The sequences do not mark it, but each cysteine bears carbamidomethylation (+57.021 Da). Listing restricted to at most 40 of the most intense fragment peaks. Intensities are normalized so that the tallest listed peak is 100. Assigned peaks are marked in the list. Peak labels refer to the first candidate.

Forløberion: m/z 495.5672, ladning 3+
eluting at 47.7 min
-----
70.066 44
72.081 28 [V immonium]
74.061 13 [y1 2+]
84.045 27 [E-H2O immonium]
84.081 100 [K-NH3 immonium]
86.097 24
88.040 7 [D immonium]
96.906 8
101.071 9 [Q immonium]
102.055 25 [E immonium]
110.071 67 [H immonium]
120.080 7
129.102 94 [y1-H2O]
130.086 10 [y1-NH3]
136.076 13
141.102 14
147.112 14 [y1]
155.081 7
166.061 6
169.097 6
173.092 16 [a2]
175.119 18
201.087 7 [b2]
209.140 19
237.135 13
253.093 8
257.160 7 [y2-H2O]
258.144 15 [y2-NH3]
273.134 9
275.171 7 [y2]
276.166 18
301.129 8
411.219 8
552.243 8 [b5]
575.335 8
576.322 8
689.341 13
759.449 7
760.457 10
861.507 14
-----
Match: AEVHDVEDDTVQK, probability 90%
Mods: none | Molecular formula: C61H97N17O26 | Error: +0.5 ppm | Matched intensity: 61% | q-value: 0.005

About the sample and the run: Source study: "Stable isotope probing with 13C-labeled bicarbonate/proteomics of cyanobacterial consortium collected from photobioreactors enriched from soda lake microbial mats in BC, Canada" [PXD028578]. Recorded for this sample: organism: cyanobacterial consortium (Candidatus Phormidium alkaliphilum with heterotrophic bacteria); material: cell pellet; treatment: 13C-bicarbonate (2% 13C); setting: stirred photobioreactor, 16:8 h light:dark. Digestion was done with trypsin. Measured on Q Exactive (HCD).